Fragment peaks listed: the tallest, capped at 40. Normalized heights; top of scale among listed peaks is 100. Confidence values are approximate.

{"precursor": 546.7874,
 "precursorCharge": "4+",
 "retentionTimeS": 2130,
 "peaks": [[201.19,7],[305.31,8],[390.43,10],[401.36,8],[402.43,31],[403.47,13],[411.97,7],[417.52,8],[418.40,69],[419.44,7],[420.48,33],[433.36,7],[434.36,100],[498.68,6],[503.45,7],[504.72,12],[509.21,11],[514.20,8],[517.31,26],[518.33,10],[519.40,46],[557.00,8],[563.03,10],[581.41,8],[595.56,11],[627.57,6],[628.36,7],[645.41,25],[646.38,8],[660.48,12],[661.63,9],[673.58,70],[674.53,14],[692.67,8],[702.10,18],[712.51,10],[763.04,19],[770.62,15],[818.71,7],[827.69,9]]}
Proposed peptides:
1. [iTRAQ8plex]-LLETTDRPDGHQN[Deamidated]NLR | probable, 90%
PTMs: an iTRAQ 8-plex tag on the N-terminus and deamidation on N13
Monoisotopic mass: 2183.1238 Da
Precursor error: -1.5 ppm
Intensity explained: 56%
Source protein: Importin subunit beta-1 (Kpnb1, P52296)
Protein positions: 509-524
Precursor neutral mass: 2183.120 Da
Order taken from the database: T5-D9, N14-R16
Explained peaks: a1 = 390.43; y3 = 402.43; b1 = 418.40; b1 isotope = 419.44; y7++ = 420.48; a2 = 503.45; y13+++ = 509.21; y4 = 517.31; y4 isotope = 518.33; y5-NH3 = 628.36; y5 = 645.41; y5 isotope = 646.38; b3 = 660.48; b9++ = 673.58; b10++ = 702.10; y12++ = 712.51; y13++ = 763.04; b11++ = 770.62; y14++ = 827.69

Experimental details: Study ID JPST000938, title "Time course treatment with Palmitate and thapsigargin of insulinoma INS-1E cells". Source species: Rattus rattus. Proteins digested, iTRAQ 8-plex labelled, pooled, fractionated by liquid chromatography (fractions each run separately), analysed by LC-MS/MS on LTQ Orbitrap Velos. Recorded for this sample: material: INS-1E insulinoma cells; strain: INS-1E. The enzyme used for digestion was trypsin. Fragmentation was carried out by CID, with LTQ Orbitrap Velos as the instrument. Low-resolution MS/MS; allow 0.5 m/z on fragment masses.